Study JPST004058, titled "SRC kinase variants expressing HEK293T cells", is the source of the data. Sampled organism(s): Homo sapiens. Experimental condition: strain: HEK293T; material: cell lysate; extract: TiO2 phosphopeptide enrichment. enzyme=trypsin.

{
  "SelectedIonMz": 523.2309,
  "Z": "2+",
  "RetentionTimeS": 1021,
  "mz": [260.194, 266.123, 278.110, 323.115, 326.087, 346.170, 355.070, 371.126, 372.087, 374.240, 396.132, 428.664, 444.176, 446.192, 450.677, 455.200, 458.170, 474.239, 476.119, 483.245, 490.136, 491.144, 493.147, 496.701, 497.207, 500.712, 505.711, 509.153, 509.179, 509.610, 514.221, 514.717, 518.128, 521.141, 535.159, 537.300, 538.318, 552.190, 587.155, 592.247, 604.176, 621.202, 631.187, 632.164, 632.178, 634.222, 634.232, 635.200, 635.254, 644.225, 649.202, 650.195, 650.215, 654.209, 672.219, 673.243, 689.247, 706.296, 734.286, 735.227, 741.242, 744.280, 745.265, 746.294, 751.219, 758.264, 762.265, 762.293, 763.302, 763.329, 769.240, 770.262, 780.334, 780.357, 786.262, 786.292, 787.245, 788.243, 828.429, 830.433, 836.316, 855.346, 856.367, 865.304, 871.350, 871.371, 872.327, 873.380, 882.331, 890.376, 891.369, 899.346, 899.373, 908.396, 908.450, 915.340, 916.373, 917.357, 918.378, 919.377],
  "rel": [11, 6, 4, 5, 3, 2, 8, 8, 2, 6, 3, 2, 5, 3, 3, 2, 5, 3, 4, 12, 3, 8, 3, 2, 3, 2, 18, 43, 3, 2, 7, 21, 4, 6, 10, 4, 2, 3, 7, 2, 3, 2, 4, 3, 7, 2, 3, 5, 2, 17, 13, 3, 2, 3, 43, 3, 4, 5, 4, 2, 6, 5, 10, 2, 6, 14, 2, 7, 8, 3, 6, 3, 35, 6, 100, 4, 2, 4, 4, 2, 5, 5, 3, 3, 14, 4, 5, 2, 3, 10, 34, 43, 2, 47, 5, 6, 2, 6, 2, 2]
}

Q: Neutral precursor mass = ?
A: 1044.447 Da, the result of (m/z minus 1.00728) times 2.

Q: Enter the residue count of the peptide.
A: A total of 7 residues.

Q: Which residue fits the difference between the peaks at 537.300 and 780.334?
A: The gap amounts to 243.034; the matching residue is tyrosine (Y) with phosphorylation at residue mass 243.030.

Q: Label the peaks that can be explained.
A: 260.194 [y2], 374.240 [y3], 537.300 [y4], 780.334 [y5], 908.396 [y6], 266.123 [b2], 509.153 [b3], 672.219 [b4], 786.262 [b5], 899.346 [b6], 763.302 [y5-NH3], 891.369 [y6-NH3], 446.192 [y6-NH3²⁺], 491.144 [b3-H2O], 654.209 [b4-H2O], 769.240 [b5-NH3], 644.225 [a4], 758.264 [a5], 871.350 [a6], 474.239 [precursor-H3PO4²⁺], 514.221 [precursor-H2O²⁺], 514.717 [precursor-NH3²⁺], 521.141 [internal Y[Phospho]YN], 535.159 [internal QY[Phospho]Y], 634.232 [internal Y[Phospho]YNL], 649.202 [internal QY[Phospho]YN]

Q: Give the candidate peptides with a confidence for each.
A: HQY[Phospho]YNLK
Confidence: very high

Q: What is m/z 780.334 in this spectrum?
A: At m/z 780.334: y5, corresponding to the last 5 residues (YYNLK), charge 1+.